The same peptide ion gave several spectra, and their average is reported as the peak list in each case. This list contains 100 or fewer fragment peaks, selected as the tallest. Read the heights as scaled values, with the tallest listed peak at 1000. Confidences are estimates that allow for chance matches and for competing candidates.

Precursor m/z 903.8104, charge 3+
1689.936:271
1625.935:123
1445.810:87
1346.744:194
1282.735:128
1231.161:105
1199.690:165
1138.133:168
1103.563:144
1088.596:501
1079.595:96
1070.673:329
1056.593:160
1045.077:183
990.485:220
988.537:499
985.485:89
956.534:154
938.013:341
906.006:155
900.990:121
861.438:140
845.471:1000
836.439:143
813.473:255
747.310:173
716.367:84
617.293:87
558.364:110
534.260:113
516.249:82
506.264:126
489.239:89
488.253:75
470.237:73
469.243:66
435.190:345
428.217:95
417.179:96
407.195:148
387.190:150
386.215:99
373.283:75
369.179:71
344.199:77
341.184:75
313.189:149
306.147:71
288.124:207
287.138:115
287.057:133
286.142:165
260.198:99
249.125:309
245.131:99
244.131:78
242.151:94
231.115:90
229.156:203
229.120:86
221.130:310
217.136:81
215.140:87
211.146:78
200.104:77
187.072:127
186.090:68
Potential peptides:
- FTGEVSLTGQPFVM[Oxidation]EPSKTVGQLLK | near certain, 99%
Elemental formula: C122H197N29O38S
Calculated monoisotopic mass: 2708.4095 Da
Bonds covered: 14 of 24
Order not fixed by the main ion series: F1-T2, G9-Q10, P11-F12, M14-E15, P16-V20, G21-Q22, L24-K25
Peak assignments: [(186.090, "int(GQ)"), (187.072, "int(GE)"), (215.140, "int(LT)"), (217.136, "int(PF-CO)"), (221.130, "a2"), (229.120, "int(EV)"), (231.115, "b2-H2O"), (242.151, "int(QL)"), (245.131, "int(PF)"), (249.125, "b2"), (260.198, "y2"), (286.142, "int(GEV)"), (287.138, "int(TGQ)"), (288.124, "int(TGE)"), (306.147, "b3"), (313.189, "int(PSK)"), (344.199, "int(PFV)"), (373.283, "y3"), (387.190, "int(TGEV)"), (407.195, "a4"), (417.179, "b4-H2O"), (435.190, "b4"), (506.264, "a5"), (516.249, "b5-H2O"), (534.260, "b5"), (558.364, "y5"), (716.367, "b7-H2O"), (813.473, "y15-CH4SO^2"), (845.471, "y15^2"), (900.990, "y16-NH3^2"), (906.006, "y17-CH4SO^2"), (938.013, "y17^2"), (956.534, "y18-CH4SO^2"), (988.537, "y18^2"), (1045.077, "y19^2"), (1056.593, "y20-CH4SO^2"), (1070.673, "y10"), (1079.595, "y20-H2O^2"), (1088.596, "y20^2"), (1138.133, "y21^2"), (1231.161, "y23^2"), (1282.735, "y12-CH4SO"), (1346.744, "y12"), (1445.810, "y13"), (1625.935, "y15-CH4SO"), (1689.936, "y15")]

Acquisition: This sample is of Escherichia coli origin. The fragmentation method was HCD.